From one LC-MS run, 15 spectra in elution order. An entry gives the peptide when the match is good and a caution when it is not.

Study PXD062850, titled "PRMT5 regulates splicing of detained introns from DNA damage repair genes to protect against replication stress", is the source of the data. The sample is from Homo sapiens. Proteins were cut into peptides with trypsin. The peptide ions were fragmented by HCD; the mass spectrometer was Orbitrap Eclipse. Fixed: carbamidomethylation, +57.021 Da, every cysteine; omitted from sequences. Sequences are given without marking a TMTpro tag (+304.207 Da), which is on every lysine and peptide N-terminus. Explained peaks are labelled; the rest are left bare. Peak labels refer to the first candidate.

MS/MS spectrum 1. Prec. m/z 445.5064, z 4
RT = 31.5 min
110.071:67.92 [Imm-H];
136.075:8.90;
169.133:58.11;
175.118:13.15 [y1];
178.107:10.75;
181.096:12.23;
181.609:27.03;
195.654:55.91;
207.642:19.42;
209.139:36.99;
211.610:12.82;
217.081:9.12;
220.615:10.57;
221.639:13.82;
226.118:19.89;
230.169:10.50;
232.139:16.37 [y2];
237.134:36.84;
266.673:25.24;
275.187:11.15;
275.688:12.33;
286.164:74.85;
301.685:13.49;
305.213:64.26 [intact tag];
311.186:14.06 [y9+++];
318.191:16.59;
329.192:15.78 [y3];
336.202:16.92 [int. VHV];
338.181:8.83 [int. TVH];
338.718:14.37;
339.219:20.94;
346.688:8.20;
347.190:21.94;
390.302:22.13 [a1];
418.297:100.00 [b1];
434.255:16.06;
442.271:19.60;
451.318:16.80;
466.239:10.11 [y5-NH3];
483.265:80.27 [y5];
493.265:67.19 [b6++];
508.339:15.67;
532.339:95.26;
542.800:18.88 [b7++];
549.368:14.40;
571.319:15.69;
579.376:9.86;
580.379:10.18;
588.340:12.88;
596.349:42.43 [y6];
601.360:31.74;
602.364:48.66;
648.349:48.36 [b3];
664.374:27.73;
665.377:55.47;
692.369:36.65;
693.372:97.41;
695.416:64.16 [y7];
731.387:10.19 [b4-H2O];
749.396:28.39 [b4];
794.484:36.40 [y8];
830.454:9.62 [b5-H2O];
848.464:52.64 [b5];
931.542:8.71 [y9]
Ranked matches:
1. LDDTVHVVIAT(-h2o)PGR 85%

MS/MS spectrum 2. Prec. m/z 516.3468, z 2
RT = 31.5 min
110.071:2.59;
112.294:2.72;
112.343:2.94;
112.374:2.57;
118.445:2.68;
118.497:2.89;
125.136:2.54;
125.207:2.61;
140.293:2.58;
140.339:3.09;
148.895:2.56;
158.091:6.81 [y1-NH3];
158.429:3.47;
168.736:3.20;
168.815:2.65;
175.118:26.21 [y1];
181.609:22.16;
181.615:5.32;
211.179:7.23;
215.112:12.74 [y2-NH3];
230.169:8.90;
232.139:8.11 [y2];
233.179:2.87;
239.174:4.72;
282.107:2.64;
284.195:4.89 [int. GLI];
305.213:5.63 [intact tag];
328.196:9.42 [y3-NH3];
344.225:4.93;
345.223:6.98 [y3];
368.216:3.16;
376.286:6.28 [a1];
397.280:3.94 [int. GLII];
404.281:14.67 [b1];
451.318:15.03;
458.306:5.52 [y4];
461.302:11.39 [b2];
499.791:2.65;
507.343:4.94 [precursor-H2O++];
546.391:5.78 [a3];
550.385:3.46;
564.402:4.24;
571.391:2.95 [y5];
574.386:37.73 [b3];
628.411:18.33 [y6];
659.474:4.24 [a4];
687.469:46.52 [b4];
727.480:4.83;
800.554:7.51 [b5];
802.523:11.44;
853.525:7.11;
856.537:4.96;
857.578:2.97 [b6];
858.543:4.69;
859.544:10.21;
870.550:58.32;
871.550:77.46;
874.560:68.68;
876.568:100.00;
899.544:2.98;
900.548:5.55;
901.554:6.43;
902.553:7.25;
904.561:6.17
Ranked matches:
1. VGLIIGR 95%

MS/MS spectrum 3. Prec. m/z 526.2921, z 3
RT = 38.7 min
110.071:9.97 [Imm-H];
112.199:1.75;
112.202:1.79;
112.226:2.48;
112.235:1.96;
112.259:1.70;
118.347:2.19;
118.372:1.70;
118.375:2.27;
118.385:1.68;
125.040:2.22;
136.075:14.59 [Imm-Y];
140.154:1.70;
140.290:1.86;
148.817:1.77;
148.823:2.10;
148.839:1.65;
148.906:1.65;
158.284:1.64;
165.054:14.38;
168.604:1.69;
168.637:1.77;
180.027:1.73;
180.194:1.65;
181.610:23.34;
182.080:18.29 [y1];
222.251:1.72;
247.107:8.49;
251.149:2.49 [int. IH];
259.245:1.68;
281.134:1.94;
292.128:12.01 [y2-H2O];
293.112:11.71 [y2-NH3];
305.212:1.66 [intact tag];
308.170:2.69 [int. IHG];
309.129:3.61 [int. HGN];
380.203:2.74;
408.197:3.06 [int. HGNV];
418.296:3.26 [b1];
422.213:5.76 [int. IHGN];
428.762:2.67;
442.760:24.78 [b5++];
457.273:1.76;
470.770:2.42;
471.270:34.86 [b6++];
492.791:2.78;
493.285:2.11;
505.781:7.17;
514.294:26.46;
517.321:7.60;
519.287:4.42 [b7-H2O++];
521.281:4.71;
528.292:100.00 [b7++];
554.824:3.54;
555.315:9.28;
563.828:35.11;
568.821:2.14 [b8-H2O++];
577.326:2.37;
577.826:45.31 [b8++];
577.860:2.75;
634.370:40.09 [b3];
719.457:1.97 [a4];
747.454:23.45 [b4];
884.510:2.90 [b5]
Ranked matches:
1. LTDIHGNVLQY 99%

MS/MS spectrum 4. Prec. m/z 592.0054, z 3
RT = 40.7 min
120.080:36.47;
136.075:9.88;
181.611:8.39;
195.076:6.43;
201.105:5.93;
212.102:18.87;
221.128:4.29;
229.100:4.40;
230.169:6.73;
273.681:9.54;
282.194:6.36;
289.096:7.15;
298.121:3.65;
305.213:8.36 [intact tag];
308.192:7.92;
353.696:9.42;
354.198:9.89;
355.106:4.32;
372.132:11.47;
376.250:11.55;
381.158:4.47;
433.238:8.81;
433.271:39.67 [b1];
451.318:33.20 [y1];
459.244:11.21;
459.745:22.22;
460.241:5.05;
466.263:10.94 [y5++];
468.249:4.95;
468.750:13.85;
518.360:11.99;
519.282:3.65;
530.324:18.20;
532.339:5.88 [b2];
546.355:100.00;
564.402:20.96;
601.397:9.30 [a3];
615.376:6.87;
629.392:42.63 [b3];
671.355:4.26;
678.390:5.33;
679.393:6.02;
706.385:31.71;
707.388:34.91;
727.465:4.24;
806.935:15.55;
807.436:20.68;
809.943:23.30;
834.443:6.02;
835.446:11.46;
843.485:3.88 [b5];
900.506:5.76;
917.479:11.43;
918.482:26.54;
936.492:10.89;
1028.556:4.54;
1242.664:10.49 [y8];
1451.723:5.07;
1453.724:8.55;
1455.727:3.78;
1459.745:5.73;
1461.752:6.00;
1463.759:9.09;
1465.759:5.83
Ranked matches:
1. QVPVDVVEMK and a sodium ion in place of a proton (+21.982 Da), position not fixed by the fragments 90%

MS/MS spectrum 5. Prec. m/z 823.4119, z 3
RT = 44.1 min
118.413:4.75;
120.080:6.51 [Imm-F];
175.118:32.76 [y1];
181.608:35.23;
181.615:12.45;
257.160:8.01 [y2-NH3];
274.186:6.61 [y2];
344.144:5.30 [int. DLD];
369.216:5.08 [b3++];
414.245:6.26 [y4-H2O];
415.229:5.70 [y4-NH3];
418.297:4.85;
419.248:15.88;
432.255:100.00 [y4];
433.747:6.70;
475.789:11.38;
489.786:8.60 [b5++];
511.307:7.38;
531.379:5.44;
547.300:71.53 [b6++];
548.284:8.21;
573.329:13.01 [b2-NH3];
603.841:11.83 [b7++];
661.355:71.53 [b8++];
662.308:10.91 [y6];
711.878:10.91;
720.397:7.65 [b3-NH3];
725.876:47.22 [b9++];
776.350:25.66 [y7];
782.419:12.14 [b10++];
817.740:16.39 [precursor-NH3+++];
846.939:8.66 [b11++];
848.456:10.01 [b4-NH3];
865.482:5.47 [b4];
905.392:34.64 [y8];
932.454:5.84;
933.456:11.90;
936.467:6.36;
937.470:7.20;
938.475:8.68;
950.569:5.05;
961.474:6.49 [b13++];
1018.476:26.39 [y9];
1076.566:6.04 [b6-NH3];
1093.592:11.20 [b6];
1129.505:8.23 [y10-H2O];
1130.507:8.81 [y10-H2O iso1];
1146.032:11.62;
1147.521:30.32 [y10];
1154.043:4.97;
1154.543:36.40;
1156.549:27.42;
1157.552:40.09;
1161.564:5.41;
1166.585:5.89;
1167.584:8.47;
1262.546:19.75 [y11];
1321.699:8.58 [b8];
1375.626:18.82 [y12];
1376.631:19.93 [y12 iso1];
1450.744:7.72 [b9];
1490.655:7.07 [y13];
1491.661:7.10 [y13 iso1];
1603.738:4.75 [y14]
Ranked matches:
1. REFQLDLDEIENDN(deam)GTVR 99%

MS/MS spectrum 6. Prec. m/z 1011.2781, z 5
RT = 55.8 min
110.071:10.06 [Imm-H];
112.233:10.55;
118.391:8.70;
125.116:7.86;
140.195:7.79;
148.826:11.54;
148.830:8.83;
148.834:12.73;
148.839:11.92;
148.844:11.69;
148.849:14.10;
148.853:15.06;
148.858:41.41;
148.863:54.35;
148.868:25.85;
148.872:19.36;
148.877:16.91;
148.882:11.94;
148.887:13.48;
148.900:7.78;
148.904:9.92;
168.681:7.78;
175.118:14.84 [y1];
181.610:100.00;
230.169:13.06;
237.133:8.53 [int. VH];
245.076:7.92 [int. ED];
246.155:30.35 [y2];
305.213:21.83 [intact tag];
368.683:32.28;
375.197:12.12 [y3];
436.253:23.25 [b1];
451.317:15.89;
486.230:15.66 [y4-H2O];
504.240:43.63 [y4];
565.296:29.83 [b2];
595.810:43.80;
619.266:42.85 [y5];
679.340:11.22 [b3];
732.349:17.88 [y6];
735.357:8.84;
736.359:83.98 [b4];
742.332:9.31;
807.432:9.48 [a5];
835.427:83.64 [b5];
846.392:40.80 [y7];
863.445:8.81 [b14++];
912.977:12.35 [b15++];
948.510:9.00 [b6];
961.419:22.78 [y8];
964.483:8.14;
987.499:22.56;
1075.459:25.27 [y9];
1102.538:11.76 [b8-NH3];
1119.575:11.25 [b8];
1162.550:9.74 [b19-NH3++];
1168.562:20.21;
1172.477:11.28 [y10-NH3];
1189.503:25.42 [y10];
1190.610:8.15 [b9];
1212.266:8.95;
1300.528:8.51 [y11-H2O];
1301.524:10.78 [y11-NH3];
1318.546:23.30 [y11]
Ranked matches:
1. MENGVLGNALEGVHVEEEEGEKTEDESLVENNDNIDEEAR selected as M+2 99%

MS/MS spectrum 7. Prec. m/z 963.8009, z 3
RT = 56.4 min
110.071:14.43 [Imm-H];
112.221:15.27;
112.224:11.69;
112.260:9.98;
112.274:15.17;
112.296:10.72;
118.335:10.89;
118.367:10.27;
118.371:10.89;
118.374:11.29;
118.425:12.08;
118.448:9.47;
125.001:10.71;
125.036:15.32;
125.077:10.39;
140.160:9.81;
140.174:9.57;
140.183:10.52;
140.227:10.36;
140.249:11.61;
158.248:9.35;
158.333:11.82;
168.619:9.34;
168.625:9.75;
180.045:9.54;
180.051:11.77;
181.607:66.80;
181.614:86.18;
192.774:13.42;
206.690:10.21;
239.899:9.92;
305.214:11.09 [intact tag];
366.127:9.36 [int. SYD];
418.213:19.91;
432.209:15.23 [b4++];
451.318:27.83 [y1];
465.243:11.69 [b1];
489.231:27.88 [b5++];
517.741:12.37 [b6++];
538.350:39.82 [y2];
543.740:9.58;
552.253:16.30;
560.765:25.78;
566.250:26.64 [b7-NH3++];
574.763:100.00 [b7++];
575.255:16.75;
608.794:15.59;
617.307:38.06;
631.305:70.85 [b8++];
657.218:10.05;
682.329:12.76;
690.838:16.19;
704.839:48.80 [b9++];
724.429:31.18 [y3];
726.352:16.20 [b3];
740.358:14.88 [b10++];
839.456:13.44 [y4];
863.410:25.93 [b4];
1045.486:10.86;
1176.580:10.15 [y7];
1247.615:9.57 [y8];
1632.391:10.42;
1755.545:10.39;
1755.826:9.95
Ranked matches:
1. CFNHNGNIFAYASSYDWSK 99%

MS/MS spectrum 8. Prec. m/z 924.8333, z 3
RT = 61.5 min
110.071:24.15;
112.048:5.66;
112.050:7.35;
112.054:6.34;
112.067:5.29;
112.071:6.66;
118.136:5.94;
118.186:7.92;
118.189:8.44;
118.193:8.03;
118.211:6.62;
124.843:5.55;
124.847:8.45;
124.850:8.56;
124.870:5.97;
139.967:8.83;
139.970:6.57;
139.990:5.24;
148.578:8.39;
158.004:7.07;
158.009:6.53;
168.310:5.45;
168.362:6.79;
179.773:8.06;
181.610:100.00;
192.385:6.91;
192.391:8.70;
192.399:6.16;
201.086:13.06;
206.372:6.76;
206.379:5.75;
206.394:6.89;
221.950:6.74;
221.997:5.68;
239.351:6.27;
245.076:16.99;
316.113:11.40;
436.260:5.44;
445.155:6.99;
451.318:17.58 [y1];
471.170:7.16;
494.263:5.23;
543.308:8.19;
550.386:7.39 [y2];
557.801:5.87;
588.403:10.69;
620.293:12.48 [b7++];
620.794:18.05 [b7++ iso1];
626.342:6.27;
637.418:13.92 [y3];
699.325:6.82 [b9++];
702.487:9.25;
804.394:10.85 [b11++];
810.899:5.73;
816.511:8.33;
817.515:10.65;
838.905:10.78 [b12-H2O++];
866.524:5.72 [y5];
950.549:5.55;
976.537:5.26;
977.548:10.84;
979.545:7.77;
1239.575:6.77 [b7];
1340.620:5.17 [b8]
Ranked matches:
1. REEEEFN(deam)TGPLSVLTQSVK 85%

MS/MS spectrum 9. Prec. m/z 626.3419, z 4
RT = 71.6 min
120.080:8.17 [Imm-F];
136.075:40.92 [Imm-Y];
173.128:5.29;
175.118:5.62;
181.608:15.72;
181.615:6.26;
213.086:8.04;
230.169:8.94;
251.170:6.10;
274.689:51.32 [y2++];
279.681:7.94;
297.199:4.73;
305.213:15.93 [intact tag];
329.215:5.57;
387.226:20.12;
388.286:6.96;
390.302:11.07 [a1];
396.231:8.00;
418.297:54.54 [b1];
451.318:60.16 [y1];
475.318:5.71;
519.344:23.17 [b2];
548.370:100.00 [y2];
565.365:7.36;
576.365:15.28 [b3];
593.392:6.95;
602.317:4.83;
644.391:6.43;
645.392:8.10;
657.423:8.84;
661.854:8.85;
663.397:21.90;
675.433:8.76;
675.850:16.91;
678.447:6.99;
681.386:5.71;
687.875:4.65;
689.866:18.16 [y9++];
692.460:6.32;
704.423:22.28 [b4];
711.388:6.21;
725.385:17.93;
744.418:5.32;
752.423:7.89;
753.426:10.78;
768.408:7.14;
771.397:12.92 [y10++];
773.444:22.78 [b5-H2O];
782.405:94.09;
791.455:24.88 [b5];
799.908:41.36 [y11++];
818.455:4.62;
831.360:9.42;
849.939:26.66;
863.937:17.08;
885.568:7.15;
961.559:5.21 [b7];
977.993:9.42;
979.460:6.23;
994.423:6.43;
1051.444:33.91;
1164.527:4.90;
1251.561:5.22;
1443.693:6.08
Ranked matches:
1. ITGQSLGYGFVNYIDPK plus a sodium ion in place of a proton (+21.982 Da), site not determined 90%

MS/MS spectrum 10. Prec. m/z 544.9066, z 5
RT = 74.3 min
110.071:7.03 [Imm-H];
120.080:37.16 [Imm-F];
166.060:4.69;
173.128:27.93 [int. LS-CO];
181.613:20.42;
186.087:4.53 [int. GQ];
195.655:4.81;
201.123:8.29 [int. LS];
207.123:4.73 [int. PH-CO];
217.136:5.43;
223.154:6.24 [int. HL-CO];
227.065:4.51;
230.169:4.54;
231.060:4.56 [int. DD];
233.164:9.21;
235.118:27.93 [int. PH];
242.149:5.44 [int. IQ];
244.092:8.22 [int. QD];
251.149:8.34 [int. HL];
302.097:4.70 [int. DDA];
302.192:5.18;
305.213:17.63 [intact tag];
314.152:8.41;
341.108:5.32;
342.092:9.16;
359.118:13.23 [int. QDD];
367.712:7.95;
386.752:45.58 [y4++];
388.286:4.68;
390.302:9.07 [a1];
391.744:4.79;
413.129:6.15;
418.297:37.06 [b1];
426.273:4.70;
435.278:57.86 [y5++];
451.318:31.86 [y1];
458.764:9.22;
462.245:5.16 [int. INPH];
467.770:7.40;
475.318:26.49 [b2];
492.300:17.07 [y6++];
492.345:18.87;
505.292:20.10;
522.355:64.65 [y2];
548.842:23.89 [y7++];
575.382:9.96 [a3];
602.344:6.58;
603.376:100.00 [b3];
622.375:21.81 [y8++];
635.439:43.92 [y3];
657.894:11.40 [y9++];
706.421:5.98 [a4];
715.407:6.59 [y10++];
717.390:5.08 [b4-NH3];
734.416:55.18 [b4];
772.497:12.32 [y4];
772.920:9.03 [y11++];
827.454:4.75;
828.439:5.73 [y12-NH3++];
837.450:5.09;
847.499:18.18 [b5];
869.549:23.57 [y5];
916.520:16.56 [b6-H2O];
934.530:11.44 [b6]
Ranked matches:
1. LGQMLSIQDDAFINPHLAK selected as M+1 99%

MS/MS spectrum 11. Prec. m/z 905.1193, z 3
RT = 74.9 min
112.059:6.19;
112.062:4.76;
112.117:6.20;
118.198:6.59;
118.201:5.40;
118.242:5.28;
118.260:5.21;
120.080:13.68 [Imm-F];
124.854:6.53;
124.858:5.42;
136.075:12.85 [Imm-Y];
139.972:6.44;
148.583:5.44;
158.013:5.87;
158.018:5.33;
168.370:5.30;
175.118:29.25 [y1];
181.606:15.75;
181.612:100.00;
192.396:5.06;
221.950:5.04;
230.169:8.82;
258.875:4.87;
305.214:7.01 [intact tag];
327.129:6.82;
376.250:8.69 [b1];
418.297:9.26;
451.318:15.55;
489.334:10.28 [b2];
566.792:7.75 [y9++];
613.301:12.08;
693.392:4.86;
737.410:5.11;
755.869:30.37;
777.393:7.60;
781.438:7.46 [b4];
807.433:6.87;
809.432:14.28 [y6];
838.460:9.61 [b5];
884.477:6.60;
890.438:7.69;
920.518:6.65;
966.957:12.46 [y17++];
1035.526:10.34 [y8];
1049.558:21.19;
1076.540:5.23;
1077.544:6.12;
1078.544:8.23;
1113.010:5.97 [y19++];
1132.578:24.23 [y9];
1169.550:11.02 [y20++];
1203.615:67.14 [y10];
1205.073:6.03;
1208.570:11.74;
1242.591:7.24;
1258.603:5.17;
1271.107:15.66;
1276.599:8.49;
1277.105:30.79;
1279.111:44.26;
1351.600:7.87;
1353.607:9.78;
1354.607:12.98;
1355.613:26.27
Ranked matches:
1. ALYEGYATVTDAPPECFLTLR with a sodium ion in place of a proton (+21.982 Da); the site is not settled 40%

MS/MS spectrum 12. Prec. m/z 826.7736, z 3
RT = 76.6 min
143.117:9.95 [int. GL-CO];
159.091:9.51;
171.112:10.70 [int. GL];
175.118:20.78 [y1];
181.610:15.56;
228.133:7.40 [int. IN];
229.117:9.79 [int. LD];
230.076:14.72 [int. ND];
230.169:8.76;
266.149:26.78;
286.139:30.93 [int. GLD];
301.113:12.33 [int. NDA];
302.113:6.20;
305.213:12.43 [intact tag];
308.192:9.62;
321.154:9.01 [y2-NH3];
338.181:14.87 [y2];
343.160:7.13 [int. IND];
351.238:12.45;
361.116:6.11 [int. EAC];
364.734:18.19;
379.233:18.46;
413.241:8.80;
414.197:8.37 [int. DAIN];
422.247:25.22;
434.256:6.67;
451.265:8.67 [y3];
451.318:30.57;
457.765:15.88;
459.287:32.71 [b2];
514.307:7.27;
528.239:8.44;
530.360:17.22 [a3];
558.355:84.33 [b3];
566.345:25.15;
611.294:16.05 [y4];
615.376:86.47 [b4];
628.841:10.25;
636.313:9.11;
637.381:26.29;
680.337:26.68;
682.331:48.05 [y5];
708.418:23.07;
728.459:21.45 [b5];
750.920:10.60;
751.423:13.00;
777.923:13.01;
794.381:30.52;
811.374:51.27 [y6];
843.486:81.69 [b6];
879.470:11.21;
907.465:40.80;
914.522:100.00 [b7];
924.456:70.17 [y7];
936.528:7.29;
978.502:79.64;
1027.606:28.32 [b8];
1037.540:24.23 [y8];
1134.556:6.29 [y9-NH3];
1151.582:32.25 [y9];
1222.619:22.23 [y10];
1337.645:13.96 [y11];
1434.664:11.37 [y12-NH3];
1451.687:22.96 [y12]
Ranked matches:
1. PGVGLDAINDANLLEACIYR 90%

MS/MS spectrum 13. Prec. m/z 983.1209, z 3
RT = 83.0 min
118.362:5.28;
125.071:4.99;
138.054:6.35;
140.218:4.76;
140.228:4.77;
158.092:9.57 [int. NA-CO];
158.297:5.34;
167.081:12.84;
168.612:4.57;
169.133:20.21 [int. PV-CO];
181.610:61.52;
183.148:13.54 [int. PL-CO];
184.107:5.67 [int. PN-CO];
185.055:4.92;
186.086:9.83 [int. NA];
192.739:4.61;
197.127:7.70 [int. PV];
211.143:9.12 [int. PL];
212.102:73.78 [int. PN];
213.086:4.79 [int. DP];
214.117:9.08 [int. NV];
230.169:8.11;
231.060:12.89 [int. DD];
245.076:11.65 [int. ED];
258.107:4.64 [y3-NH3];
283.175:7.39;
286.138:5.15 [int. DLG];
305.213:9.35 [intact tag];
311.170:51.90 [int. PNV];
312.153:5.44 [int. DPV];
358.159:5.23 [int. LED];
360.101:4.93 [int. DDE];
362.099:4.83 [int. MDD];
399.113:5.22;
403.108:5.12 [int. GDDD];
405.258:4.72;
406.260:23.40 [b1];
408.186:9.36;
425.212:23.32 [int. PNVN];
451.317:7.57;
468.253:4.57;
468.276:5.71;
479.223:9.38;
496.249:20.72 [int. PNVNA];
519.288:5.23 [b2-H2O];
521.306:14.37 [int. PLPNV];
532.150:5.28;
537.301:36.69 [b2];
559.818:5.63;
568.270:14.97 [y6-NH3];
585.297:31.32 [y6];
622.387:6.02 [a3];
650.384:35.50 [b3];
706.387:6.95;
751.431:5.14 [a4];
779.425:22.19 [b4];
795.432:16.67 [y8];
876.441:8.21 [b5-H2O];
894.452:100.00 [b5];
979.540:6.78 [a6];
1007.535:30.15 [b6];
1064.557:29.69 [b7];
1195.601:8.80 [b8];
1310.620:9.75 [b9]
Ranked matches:
1. TMLEDLGMDDEGDDDPVPLPNVNAA 90%

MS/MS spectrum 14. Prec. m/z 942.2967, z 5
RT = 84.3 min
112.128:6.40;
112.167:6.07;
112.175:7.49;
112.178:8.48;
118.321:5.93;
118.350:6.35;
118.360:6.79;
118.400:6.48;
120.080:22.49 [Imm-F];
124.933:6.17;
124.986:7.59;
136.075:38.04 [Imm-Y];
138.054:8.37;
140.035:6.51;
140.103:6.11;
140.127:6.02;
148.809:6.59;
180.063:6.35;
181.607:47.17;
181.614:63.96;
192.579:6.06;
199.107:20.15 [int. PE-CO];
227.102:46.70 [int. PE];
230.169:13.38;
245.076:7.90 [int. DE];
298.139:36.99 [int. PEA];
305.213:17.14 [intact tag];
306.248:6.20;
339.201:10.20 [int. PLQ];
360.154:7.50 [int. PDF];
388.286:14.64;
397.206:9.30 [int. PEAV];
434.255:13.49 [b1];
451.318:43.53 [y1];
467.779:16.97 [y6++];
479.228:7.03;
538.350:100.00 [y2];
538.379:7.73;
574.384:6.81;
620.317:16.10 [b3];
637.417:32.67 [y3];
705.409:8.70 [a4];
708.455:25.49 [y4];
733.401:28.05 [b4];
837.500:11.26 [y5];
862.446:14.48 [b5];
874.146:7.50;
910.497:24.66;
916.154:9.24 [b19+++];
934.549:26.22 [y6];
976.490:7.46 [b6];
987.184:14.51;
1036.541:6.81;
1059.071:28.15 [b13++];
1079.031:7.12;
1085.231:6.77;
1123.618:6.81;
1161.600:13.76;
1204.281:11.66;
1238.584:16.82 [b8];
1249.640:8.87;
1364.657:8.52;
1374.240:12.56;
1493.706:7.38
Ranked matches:
1. EEGIENFDVYAIKPGHPLQPDFFLDEYPEAVSK selected as M+1 85%

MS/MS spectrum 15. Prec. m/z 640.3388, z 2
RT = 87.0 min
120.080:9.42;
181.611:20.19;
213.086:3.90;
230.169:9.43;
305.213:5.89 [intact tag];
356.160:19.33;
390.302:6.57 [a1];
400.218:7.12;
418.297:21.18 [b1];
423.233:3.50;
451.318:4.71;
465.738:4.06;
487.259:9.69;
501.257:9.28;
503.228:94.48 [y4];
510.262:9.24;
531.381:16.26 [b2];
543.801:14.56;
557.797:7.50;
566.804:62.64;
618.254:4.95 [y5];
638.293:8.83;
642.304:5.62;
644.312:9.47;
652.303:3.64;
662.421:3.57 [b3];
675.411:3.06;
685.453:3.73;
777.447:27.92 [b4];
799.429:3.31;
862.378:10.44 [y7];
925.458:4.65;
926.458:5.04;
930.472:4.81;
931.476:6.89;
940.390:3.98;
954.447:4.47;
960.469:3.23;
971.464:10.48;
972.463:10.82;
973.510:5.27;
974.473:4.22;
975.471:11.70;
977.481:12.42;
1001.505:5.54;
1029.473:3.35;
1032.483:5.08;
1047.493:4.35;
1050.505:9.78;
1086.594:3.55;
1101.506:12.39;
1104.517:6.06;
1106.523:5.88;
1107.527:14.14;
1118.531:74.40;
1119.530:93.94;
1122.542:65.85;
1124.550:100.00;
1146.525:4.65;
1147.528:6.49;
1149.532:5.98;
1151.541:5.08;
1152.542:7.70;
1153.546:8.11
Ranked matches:
1. LIMDSLHM(ox) 90%